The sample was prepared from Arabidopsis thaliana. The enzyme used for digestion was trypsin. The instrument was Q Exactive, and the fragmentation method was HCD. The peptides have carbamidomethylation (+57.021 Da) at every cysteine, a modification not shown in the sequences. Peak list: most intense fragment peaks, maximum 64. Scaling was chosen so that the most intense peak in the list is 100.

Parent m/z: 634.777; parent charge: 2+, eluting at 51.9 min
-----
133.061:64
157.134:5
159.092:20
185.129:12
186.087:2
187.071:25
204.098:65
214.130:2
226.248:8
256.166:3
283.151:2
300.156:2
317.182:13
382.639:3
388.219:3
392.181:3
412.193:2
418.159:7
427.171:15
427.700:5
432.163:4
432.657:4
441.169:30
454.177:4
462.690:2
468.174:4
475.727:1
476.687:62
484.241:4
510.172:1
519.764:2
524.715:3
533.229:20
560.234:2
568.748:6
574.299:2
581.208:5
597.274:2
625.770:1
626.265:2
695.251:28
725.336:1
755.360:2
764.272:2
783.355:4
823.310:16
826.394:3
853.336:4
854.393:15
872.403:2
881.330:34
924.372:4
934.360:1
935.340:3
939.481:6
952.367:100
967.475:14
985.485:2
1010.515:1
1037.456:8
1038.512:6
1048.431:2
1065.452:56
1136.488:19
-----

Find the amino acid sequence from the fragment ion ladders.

Since the precursor at m/z 634.777 has charge 2+, its neutral mass is 1267.539 Da.

Here is the y series, read from the C-terminus and starting from water plus a proton (19.018):
y1 133.061: +114.043 = N
y2 204.098: +71.037 = A
y3 317.182: +113.084 = L/I
y4 388.219: +71.037 = A
y5 574.299: +186.080 = W
Step from the final y ion to the whole peptide (MH+): 694.25 = a gap of unknown composition

b series, N-terminal residue first, counted from a proton (1.007):
b2 214.130: +213.123 = a gap consistent with G + R, or N + V
b(n) 510.172: +296.042 = a gap of unknown composition
b(n) 581.208: +71.036 = A
b(n) 695.251: +114.043 = N
b(n) 881.330: +186.079 = W
b(n) 952.367: +71.037 = A
b(n) 1065.452: +113.085 = L/I
b(n) 1136.488: +71.036 = A
Step from the final b ion to the whole peptide (MH+ - H2O): 114.05 = N

These steps get as far as [213.123][296.042]ANWALAN, leaving the gaps open. L = Leu or Ile.

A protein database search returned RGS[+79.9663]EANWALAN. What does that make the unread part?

RG accounts for the 213.123 gap (calc. 213.123).
S[+79.9663]E accounts for the 296.042 gap (calc. 296.041).
The whole peptide comes to 1267.535 Da, against 1267.539 measured.

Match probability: 0.99
Interpreted peaks: 952.367 [b8]; 204.098 [y2]; 133.061 [y1]; 476.687 [b8++]; 1065.452 [b9]; 881.330 [b7]; 441.169 [b7++]; 695.251 [b6]; 187.071 [y2-NH3]; 159.092 [W immonium]; 533.229 [b9++]; 1136.488 [b10]; 854.393 [b8-H3PO4]; 967.475 [b9-H3PO4]; 317.182 [y3]; 185.129 [internal AL]; 1037.456 [a9]; 568.748 [b10++]; 1038.512 [b10-H3PO4]; 157.134 [internal AL-CO]; 581.208 [b5]; 427.700 [b8-H3PO4++]; 468.174 [b8-NH3++]; 432.657 [b7-NH3++]; 432.163 [b7-H2O++]; 924.372 [a8]; 783.355 [b7-H3PO4]; 484.241 [b9-H3PO4++]; 853.336 [a7]; 388.219 [y4]; 392.181 [b7-H3PO4++]; 256.166 [internal ALA]; 524.715 [b9-NH3++]; 935.340 [b8-NH3]; 519.764 [b10-H3PO4++]; 597.274 [b6-H3PO4]; 214.130 [b2]; 300.156 [y3-NH3]; 1048.431 [b9-NH3]; 574.299 [y5]; 560.234 [b10-NH3++]; 626.265 [precursor-NH3++]; 412.193 [b4-H3PO4]; 283.151 [b3-H3PO4]; 186.087 [y2-H2O]; 625.770 [precursor-H2O++]; 510.172 [b4]; 934.360 [b8-H2O]